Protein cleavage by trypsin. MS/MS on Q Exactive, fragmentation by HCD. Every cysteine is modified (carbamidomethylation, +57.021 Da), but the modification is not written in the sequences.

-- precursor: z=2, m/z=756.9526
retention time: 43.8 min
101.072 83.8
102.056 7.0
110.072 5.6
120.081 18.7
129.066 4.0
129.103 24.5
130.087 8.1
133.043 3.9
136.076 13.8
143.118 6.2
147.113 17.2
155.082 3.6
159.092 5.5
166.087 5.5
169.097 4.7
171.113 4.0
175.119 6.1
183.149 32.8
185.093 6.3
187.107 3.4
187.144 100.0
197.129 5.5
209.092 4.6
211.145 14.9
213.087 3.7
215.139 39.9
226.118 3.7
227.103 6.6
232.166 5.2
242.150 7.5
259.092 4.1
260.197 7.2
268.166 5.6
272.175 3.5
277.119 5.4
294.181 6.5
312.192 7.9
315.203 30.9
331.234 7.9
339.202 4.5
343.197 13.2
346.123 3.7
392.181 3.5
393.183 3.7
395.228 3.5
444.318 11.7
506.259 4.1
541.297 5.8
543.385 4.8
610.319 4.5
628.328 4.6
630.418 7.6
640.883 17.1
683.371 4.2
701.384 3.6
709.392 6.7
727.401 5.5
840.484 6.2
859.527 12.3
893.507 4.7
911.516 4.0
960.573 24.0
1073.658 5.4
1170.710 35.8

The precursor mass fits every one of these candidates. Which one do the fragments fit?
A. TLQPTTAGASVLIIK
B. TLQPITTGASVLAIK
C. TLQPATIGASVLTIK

Chosen: B (TLQPITTGASVLAIK). Compare the matched b and y ions: 7 for A, 12 for B and 6 for C.

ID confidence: 99%
Labelled peaks:
147.113 → y1
260.197 → y2
331.234 → y3
444.318 → y4
543.385 → y5
630.418 → y6
859.527 → y9
960.573 → y10
1073.658 → y11
1170.710 → y12
215.139 → b2
343.197 → b3
129.103 → y1-H2O
130.087 → y1-NH3
640.883 → y13-H2O²⁺
197.129 → b2-H2O
187.144 → a2
315.203 → a3
129.066 → internal-GA
169.097 → internal-SV-H2O
183.149 → internal-PI-CO
187.107 → internal-SV
211.145 → internal-PI
226.118 → internal-QP
242.150 → internal-LQ
294.181 → internal-PIT-H2O
312.192 → internal-PIT
339.202 → internal-LQP
541.297 → internal-PITTGA
101.072 → imm Q